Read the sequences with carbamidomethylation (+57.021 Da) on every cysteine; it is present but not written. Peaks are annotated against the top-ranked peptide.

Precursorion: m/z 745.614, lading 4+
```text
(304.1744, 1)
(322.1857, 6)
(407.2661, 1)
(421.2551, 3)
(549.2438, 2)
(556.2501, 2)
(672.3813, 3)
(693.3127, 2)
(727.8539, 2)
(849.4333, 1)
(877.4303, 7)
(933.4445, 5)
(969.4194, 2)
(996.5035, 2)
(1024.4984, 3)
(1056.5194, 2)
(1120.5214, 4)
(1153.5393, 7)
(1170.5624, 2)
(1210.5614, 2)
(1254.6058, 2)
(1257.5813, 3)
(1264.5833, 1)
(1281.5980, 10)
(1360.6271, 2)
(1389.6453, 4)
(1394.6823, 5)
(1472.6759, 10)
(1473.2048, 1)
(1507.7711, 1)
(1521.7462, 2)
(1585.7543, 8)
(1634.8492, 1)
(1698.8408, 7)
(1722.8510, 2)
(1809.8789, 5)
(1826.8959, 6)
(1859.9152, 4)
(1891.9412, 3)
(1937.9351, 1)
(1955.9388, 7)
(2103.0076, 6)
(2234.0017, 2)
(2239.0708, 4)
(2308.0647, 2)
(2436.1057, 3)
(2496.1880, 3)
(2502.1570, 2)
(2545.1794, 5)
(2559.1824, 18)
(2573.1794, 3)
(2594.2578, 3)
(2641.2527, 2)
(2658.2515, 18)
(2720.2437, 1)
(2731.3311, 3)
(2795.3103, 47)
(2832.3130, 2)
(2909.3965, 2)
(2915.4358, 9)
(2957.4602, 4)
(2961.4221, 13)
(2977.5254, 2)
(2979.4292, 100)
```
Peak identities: 407.2661 is y3, 672.3813 is y5, 1120.5214 is y8, 1257.5813 is y9, 1472.6759 is y12, 1585.7543 is y13, 1698.8408 is y14, 1826.8959 is y15, 1955.9388 is y16, 2103.0076 is y17, 2502.1570 is y20, 2559.1824 is y21, 2658.2515 is y22, 2795.3103 is y23, 727.8539 is y24^4, 322.1857 is b3, 421.2551 is b4, 877.4303 is b8, 1024.4984 is b9, 1153.5393 is b10, 1281.5980 is b11, 1394.6823 is b12, 1507.7711 is b13, 1722.8510 is b16, 1859.9152 is b17, 2308.0647 is b20, 2436.1057 is b21, 2573.1794 is b22, 2720.2437 is b23, 1360.6271 is b23^2, 1056.5194 is y8-CH4SO, 1634.8492 is y14-CH4SO, 1809.8789 is y15-NH3, 1891.9412 is y16-CH4SO, 1937.9351 is y16-H2O, 2594.2578 is y22-CH4SO, 1389.6453 is y23-NH3^2, 304.1744 is b3-H2O, 1264.5833 is b11-NH3, 849.4333 is a8, 996.5035 is a9, 2545.1794 is a22, 2979.4292 is parent
First choice: ALHVGFDHFEQLLSGAHWM[+15.9949]DQHFLK (very strong)
Modified residues: oxidation on M19
Calculated mass: 2978.4286 Da
Bonds covered: 17 of 24
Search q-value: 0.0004
Peptide ends: one end was not made by the enzyme
Residues whose order the peaks leave open: F6-H8, S14-A16, W18-D20, L24-K25

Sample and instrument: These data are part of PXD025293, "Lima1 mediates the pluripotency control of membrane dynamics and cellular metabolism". Origin (species): Mus musculus. Experimental condition: treatment: proximity-dependent biotinylation of Lima1 interactors; extract: anti-biotin antibody enrichment of biotinylated peptides. The digest was prepared with trypsin. Acquired on timsTOF Pro. Fragments with a clear isotope pattern were recalculated as singly charged ions.